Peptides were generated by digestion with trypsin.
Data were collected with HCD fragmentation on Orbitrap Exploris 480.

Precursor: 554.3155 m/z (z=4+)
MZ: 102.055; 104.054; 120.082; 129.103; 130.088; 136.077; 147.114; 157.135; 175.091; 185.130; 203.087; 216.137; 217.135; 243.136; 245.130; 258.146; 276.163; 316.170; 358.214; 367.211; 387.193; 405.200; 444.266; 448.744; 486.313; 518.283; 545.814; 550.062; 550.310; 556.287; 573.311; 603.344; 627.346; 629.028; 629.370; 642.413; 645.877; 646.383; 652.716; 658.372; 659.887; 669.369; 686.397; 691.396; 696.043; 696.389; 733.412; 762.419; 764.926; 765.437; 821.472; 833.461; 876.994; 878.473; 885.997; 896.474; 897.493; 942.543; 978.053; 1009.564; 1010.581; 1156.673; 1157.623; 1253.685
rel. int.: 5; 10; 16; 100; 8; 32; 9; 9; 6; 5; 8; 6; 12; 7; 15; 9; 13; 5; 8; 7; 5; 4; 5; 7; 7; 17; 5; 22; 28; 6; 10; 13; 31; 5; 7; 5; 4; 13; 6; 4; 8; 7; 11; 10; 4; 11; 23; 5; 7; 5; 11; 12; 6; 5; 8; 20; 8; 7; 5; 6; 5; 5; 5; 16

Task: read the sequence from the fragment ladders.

The neutral mass is 2213.233 Da for the 4+ precursor at m/z 554.3155.

y ions in order from the C-terminus, measured from water plus a proton (19.018):
y1 147.114: +128.096 = K
y3 405.200: +258.086 = maybe E + E
y4 518.283: +113.083 = L/I
y5 646.383: +128.100 = K
y6 733.412: +87.029 = S
y7 896.474: +163.062 = Y
y8 1009.564: +113.090 = L/I
y10 1253.685: +244.121 = a gap that could be F + P, or L/I + M
Delta (MH+ - last y): 960.56 = a gap, not read here

The b-ion series, read from the N-terminus, with a start of 1.007 (one proton):
b 444.266: +443.259 = a gap, not read here
b 573.311: +129.045 = E
b 686.397: +113.086 = L/I
b 833.461: +147.064 = F

Joining the ladders at b 833.461 and y 1253.685: 128.10 = K

So far the sequence reads [443.259]ELFK[244.121]LYSKL[258.086]K, with masses in place of the unread parts. Mass does not tell L from I, so L stands for either.

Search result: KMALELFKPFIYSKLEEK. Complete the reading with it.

- KMAL: calculated 443.257, observed 443.259
- PF: calculated 244.121, observed 244.121
- EE: calculated 258.085, observed 258.086
The peptide's calculated mass is 2213.217 Da.

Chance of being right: 0.99
Peaks accounted for: y1 (147.114); y3 (405.200); y4 (518.283); y5 (646.383); y6 (733.412); y6++ (367.211); y7 (896.474); y7++ (448.744); y8 (1009.564); y10 (1253.685); y10++ (627.346); y11++ (691.396); y12++ (764.926); y13++ (821.472); y14++ (885.997); y15++ (942.543); y16++ (978.053); y17+++ (696.043); b4 (444.266); b5 (573.311); b6 (686.397); b7 (833.461); b10++ (603.344); b11++ (659.887); y1-H2O (129.103); y1-NH3 (130.088); y2-H2O (258.146); y3-H2O (387.193); y7-H2O (878.473); y14-H2O++ (876.994); b5-NH3 (556.287); b6-NH3 (669.369); precursor-NH3++++ (550.062); int(AL-CO) (157.135); int(MA-CO) (175.091); int(AL) (185.130); int(MA) (203.087); int(SK) (216.137); int(PF-CO) (217.135); int(LE) (243.136); int(PF) (245.130); int(MAL) (316.170); int(PFI) (358.214); int(LFKP) (486.313); imm. E (102.055); imm. M (104.054); imm. F (120.082); imm. Y (136.077); precursor-NH3++++ M+1 (550.310)